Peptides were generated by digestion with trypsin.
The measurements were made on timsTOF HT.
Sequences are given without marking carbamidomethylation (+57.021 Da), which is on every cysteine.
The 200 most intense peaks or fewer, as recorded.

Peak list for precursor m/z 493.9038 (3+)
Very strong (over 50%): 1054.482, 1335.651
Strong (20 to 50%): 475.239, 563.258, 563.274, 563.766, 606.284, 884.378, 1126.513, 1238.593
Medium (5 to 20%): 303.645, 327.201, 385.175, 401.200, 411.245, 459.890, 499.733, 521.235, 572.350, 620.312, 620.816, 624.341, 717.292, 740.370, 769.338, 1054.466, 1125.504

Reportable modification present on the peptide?
No, there is none to report.

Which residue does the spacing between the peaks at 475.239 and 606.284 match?
That is a gap of 131.045, so it matches methionine (M) (residue mass 131.040).

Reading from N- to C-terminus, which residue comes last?
R = arginine.

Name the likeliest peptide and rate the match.
1. SGPLAGLDYMHYR | very likely

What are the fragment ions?
y(4)^2+ 303.65; y(5)^2+ 385.18; y(3) 475.24; y(9)^2+ 563.26; y(4) 606.28; y(5) 769.34; y(6) 884.38; y(8) 1054.48; y(9) 1125.50; y(10) 1238.59; y(11) 1335.65

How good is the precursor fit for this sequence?
The error is -5.4 ppm, given a calculated m/z of 493.9065.